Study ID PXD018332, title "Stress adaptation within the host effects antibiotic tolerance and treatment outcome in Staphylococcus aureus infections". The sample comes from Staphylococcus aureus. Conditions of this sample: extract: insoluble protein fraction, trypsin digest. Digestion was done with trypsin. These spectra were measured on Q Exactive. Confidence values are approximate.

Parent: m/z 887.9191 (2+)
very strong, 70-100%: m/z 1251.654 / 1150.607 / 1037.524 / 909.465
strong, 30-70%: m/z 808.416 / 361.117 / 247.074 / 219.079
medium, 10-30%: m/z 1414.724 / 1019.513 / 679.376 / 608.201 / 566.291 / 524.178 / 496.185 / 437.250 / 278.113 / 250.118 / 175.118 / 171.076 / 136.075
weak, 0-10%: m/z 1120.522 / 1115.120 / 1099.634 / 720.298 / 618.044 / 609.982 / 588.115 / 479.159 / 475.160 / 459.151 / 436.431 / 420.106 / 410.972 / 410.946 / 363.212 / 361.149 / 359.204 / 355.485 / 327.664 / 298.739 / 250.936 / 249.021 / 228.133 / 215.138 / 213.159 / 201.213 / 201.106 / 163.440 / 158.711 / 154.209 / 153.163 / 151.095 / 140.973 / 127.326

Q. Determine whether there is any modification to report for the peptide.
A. None.

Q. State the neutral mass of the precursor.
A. Evaluating 2 × (m/z − 1.00728) gives 1773.824 Da.

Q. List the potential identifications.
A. DMNYTLQTEIEYVR (99%)

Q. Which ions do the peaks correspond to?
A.
136.075 → imm. Y
175.118 → y1
215.138 → internal TL
219.079 → a2
247.074 → b2
250.118 → internal NY-28
278.113 → internal NY
361.117 → b3
437.250 → y3
496.185 → a4
524.178 → b4
566.291 → y4
608.201 → b5-17
679.376 → y5
720.298 → b6-18
808.416 → y6
909.465 → y7
1019.513 → y8-18
1037.524 → y8
1150.607 → y9
1251.654 → y10
1414.724 → y11

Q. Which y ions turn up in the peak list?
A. y1, y3, y4, y5, y6, y7, y8, y9, y10 and y11.

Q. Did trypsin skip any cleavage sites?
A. Zero missed sites.